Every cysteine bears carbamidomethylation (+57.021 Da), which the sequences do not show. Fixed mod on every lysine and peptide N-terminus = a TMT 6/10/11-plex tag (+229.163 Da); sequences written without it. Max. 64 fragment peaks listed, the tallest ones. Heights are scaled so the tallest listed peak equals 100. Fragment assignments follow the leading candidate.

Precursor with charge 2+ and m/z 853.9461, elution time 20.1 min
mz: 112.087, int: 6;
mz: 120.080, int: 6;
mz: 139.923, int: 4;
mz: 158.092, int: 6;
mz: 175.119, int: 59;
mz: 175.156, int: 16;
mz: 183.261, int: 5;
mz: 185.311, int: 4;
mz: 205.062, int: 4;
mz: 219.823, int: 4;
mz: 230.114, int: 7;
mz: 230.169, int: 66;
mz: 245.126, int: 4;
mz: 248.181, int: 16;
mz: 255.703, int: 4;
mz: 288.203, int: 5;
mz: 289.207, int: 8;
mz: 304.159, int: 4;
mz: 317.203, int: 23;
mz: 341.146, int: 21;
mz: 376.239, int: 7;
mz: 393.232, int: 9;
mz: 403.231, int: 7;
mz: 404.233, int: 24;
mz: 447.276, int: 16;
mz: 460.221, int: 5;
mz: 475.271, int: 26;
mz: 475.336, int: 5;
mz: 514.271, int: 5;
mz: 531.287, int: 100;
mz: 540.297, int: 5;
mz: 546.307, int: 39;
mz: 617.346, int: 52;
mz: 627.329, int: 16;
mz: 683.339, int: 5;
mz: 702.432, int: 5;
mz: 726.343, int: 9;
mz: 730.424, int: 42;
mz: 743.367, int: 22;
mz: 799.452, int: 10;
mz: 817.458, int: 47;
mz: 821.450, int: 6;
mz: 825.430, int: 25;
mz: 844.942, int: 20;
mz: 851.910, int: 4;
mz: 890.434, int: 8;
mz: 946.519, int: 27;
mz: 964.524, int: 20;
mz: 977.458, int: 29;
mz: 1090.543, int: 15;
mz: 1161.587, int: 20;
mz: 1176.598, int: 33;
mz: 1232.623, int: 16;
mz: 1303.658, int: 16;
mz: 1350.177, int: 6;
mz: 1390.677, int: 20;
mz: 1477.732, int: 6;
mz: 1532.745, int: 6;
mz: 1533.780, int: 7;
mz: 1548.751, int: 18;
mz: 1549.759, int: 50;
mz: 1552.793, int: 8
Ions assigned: imm(R-NH3) = 112.09, imm(F) = 120.08, y1-NH3 = 158.09, y1 = 175.12, internal SAA = 230.11, tag ion = 230.17, internal FP = 245.13, a1 = 289.21, y2 = 304.16, b1 = 317.20, internal PDQ = 341.15, a2 = 376.24, y3 = 403.23, b2 = 404.23, a3 = 447.28, b3 = 475.27, y4 = 531.29, b4 = 546.31, b5 = 617.35, a6 = 702.43, y6-NH3 = 726.34, b6 = 730.42, y6 = 743.37, b7-H2O = 799.45, b7 = 817.46, precursor-H2O++ = 844.94, y7 = 890.43, b8-H2O = 946.52, b8 = 964.52, y8 = 977.46, y9 = 1090.54, y10 = 1161.59, b10 = 1176.60, y11 = 1232.62, y12 = 1303.66, y13 = 1390.68
Candidate: SSAAALSFPDQVER, probability 99%
PTMs: only the fixed ones
Elemental formula: C71[13C]4H120N19[15N]O25
Precursor mass error: -3.6 ppm
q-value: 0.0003

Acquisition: Taxon: Qipengyuania flava. Sample conditions: strain: 21-3; genome: CP032228; material: cells; genotype: wild type; medium: 2216E marine broth in artificial seawater. Protein digestion was performed with trypsin. Setup: Q Exactive Plus, HCD.